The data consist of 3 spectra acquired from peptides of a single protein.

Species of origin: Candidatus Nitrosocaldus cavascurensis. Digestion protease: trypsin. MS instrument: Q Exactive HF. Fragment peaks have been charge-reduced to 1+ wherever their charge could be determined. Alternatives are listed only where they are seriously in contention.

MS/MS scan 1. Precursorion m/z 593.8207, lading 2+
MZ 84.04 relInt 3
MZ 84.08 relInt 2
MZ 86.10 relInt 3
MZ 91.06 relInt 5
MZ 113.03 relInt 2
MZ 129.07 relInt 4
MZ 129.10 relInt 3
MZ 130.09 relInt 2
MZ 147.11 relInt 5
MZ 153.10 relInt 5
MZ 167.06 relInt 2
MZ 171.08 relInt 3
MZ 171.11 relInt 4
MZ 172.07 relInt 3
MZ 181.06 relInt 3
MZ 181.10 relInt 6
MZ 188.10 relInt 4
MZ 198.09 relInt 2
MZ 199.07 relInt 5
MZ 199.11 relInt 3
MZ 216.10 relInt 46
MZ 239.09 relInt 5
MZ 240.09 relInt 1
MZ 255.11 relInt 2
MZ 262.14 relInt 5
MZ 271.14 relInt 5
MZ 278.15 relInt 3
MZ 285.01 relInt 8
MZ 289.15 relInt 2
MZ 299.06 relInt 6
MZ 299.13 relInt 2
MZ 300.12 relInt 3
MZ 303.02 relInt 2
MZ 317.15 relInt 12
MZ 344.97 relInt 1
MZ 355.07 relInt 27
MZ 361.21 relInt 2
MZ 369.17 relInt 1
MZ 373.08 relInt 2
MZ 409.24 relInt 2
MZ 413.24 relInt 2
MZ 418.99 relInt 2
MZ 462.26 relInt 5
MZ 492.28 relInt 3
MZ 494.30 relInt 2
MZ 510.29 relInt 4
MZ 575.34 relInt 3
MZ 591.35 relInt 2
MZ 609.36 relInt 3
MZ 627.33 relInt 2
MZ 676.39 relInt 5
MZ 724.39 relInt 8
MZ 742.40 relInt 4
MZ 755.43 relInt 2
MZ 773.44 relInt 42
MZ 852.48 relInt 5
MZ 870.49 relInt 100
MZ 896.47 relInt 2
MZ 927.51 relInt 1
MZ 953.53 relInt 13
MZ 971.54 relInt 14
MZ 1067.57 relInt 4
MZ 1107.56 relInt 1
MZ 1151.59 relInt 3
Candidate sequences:
- TNTPPTLTVDK, probability 99%
Peak identities:
imm(K-NH3): 84.08
imm(L/I): 86.10
y1-H2O: 129.10
y1-NH3: 130.09
y1: 147.11
internal-TP-CO: 171.11
internal-TP-H2O: 181.10
a2: 188.10
b2-H2O: 198.09
b2-NH3: 199.07
internal-TP: 199.11
b2: 216.10
y2: 262.14
a3: 289.15
b3-H2O: 299.13
b3-NH3: 300.12
b3: 317.15
y3: 361.21
internal-PPTL: 409.24
internal-PTLT: 413.24
y4: 462.26
internal-PPTLT: 510.29
y5: 575.34
internal-PPTLTV: 609.36
internal-PTLTVD: 627.33
y6: 676.39
y7-H2O: 755.43
y7: 773.44
y8-H2O: 852.48
y8: 870.49
y9-H2O: 953.53
y9: 971.54
y10-H2O: 1067.57

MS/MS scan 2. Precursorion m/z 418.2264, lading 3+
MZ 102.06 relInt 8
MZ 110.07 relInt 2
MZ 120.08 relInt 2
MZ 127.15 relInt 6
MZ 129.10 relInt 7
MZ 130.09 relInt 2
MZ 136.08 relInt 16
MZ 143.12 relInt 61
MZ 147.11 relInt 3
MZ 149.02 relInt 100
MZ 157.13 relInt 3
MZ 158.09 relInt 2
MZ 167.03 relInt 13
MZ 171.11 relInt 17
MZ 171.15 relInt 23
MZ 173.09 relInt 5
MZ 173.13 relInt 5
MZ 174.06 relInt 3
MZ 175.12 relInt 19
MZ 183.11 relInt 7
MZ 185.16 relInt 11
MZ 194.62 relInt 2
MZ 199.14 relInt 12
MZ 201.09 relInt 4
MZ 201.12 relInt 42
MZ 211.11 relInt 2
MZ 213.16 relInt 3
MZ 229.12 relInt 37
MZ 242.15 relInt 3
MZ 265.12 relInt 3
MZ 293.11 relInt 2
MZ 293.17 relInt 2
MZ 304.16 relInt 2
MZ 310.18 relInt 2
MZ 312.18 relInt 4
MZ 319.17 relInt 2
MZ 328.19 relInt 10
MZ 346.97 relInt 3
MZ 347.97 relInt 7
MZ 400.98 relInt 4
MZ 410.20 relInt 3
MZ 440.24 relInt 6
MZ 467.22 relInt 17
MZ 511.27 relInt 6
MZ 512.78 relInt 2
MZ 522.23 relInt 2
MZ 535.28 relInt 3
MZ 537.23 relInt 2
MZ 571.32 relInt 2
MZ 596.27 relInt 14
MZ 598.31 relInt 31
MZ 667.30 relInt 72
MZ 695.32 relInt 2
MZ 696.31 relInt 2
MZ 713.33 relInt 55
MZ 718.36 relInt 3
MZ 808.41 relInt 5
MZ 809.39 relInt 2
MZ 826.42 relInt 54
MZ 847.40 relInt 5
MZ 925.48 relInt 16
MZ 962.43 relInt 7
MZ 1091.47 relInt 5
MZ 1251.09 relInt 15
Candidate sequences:
- VEVVIDSAQHR, probability 99%
Peak identities:
imm(E): 102.06
imm(H): 110.07
y1-NH3: 158.09
y1: 175.12
a2: 201.12
b2-H2O: 211.11
b2: 229.12
b3-H2O: 310.18
y2: 312.18
b3: 328.19
y3: 440.24
y4: 511.27
y9++: 512.78
y5: 598.31
y6-H2O: 695.32
y6-NH3: 696.31
y6: 713.33
y7-H2O: 808.41
y7-NH3: 809.39
y7: 826.42
y8: 925.48

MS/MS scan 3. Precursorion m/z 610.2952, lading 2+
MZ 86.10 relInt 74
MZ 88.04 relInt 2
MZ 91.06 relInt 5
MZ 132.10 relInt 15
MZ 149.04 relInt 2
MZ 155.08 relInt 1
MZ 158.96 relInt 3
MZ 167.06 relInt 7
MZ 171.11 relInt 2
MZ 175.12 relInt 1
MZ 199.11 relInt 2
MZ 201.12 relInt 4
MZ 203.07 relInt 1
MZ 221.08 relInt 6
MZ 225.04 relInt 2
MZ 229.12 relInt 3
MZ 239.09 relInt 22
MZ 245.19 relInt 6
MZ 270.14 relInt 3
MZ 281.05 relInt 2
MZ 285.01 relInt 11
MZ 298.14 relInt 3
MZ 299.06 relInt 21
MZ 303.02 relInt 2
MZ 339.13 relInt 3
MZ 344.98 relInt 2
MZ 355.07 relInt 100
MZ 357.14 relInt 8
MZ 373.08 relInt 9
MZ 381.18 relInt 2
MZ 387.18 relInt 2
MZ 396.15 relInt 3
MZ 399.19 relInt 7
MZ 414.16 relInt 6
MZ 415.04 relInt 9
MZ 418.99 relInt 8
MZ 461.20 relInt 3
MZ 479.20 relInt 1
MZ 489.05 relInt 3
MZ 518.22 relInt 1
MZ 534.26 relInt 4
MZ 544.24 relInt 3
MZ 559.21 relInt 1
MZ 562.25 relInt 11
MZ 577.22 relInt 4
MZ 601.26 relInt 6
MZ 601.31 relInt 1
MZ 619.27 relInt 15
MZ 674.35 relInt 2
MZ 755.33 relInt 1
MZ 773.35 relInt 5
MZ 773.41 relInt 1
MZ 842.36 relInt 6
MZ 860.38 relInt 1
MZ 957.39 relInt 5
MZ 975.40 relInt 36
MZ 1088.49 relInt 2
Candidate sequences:
- TPAEYGPGSDLL, probability 99%
Peak identities:
imm(L/I): 86.10
imm(D): 88.04
y1: 132.10
internal-GP: 155.08
a2: 171.11
b2: 199.11
internal-DL-CO: 201.12
internal-SD: 203.07
internal-DL: 229.12
y2: 245.19
b3: 270.14
internal-PAE: 298.14
internal-PGSD: 357.14
b4-H2O: 381.18
b4: 399.19
internal-PAEY: 461.20
internal-PAEYG: 518.22
a5: 534.26
b5-H2O: 544.24
b5: 562.25
b6-H2O: 601.26
y6: 601.31
b6: 619.27
b8-H2O: 755.33
b8: 773.35
b9-H2O: 842.36
b9: 860.38
b10-H2O: 957.39
b10: 975.40
b11: 1088.49

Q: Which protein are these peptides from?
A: Putative Surface associated S-layer protein (NCAV_0187, A0A2K5AP30).

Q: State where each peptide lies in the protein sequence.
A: VEVVIDSAQHR (66-76), TPAEYGPGSDLL (195-206), TNTPPTLTVDK (432-442).

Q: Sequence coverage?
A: Out of 1242 residues, 34; that is 3%.